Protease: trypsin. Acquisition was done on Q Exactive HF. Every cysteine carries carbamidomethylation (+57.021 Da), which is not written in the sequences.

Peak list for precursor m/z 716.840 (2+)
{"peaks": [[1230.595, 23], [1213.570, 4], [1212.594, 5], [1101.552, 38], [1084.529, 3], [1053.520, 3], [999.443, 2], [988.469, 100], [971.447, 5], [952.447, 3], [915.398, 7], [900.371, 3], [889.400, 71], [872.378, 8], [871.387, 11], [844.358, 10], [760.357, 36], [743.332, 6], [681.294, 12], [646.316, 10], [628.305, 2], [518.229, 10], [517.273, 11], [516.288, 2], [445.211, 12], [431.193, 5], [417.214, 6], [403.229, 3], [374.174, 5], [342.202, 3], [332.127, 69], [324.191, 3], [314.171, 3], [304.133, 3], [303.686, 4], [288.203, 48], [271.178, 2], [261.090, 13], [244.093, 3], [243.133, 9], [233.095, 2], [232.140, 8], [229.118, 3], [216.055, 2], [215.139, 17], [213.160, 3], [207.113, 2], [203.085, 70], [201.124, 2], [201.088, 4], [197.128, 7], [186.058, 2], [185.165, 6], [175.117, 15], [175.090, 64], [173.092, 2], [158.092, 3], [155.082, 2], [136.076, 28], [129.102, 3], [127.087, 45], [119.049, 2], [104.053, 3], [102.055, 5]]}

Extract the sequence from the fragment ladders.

The 2+ precursor ion, m/z 716.840, has neutral mass 1431.665 Da.

Take water plus a proton (19.018) as the start and read the y series from the C-terminus:
y1 175.117: +156.099 = R
y2 288.203: +113.086 = L/I
y3 403.229: +115.026 = D
y4 517.273: +114.044 = N
y5 646.316: +129.043 = E
y6 760.357: +114.041 = N
y7 889.400: +129.043 = E
y8 988.469: +99.069 = V
y9 1101.552: +113.083 = L/I
y10 1230.595: +129.043 = E
Interval from the last y ion to the full peptide (MH+): 202.08 = maybe A + M, or D + S, or T + T; order not shown

b series read N-terminus first; origin at a proton (1.007):
b2 203.085: +202.078 = maybe A + M, or D + S, or T + T; order not shown
b3 332.127: +129.042 = E
b4 445.211: +113.084 = L/I

The steps fix <gap 202.078>ELVENENDLR, where a mass stands for residues that they leave open. Each L may be isoleucine.

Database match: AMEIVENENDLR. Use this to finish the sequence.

202.078 = AM (calculated 202.078)
The peptide's calculated mass is 1431.666 Da.

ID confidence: 99%
Peak identities:
988.469,y8
889.400,y7
203.085,b2
332.127,b3
175.090,a2
288.203,y2
1101.552,y9
760.357,y6
1230.595,y10
215.139,internal EI-CO
175.117,y1
261.090,internal ME
445.211,b4
517.273,y4
871.387,y7-H2O
646.316,y5
243.133,internal EI
872.378,y7-NH3
185.165,internal IV-CO
417.214,a4
743.332,y6-NH3
971.447,y8-NH3
1212.594,y10-H2O
102.055,immonium E
374.174,internal MEI
1213.570,y10-NH3
229.118,internal VE
104.053,immonium M
403.229,y3
324.191,internal EIV-H2O
304.133,a3
158.092,y1-NH3
244.093,internal EN
1084.529,y9-NH3
342.202,internal EIV
213.160,internal IV
201.124,internal VE-CO
628.305,y5-H2O
271.178,y2-NH3
233.095,internal ME-CO